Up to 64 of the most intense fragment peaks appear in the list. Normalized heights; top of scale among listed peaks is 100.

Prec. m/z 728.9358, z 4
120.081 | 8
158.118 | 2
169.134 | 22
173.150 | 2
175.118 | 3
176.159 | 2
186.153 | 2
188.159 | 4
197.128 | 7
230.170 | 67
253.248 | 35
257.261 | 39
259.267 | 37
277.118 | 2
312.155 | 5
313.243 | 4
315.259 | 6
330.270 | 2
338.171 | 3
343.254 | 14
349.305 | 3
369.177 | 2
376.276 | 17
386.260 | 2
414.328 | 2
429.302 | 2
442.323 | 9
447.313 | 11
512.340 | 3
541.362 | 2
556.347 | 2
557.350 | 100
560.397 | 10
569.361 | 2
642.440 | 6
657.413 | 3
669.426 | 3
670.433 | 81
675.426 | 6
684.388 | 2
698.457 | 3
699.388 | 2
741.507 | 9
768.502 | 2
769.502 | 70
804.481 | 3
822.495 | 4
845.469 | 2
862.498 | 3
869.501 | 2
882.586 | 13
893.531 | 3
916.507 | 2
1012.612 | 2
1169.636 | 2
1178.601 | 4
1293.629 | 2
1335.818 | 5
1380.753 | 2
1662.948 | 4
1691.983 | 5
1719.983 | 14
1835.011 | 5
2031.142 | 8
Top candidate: [TMT6plex]-LVDLVIPVN[Ammonia-loss]GPGK[TMT6plex]FEAFDLAK[TMT6plex] [0.75]
Precursor neutral mass: 2911.714 Da
Fragment annotation: 376.276 [y1+], 447.313 [y2+], 560.397 [y3+], 675.426 [y4+], 822.495 [y5+], 893.531 [y6+], 1169.636 [y8+], 869.501 [y12++], 1835.011 [y13+], 2031.142 [y15+], 343.254 [b1+], 442.323 [b2+], 557.350 [b3+], 670.433 [b4+], 769.502 [b5+], 882.586 [b6+], 429.302 [y2-H2O+], 657.413 [y4-H2O+], 804.481 [y5-H2O+], 1662.948 [y11-H2O+], 1719.983 [y12-H2O+], 315.259 [a1+], 414.328 [a2+], 642.440 [a4+], 741.507 [a5+], 169.134 [int. PV-CO], 197.128 [int. PV], 277.118 [int. FE], 512.340 [int. PGK[TMT6plex]], 569.361 [int. GPGK[TMT6plex]], 120.081 [F immonium], 230.170 [intact tag]

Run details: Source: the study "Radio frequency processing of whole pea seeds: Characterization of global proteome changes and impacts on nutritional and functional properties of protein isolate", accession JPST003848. The sample material stems from Lathyrus oleraceus subsp. oleraceus. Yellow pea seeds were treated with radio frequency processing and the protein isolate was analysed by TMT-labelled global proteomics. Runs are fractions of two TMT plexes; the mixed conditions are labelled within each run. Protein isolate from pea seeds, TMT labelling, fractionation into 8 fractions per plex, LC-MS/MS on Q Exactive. Recorded for this sample: material: seed protein isolate. enzyme=trypsin. Mass spectrometer used: Q Exactive.